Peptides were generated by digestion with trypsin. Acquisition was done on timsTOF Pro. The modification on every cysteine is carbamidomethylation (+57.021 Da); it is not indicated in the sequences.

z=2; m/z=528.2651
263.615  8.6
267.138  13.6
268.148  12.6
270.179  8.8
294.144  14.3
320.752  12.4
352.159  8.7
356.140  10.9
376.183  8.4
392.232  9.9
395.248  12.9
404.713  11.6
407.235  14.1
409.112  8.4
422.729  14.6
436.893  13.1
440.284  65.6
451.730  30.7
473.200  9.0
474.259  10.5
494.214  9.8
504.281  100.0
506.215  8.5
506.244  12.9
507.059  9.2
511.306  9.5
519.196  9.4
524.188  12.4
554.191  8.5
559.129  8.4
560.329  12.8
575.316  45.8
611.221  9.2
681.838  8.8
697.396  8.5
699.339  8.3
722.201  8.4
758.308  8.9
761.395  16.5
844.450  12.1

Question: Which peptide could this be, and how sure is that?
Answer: {"FFWAPIM(ox)K": "confident, 99%"}

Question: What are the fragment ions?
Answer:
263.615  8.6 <?>
267.138  13.6 <?>
268.148  12.6 <?>
270.179  8.8 <?>
294.144  14.3 <y2>
320.752  12.4 <?>
352.159  8.7 <?>
356.140  10.9 <?>
376.183  8.4 <?>
392.232  9.9 <?>
395.248  12.9 <?>
404.713  11.6 <?>
407.235  14.1 <?>
409.112  8.4 <?>
422.729  14.6 <?>
436.893  13.1 <?>
440.284  65.6 <y4-CH4SO>
451.730  30.7 <?>
473.200  9.0 <?>
474.259  10.5 <?>
494.214  9.8 <?>
504.281  100.0 <y4>
506.215  8.5 <?>
506.244  12.9 <?>
507.059  9.2 <?>
511.306  9.5 <?>
519.196  9.4 <?>
524.188  12.4 <?>
554.191  8.5 <?>
559.129  8.4 <?>
560.329  12.8 <?>
575.316  45.8 <y5>
611.221  9.2 <?>
681.838  8.8 <?>
697.396  8.5 <y6-CH4SO>
699.339  8.3 <?>
722.201  8.4 <?>
758.308  8.9 <?>
761.395  16.5 <y6>
844.450  12.1 <?>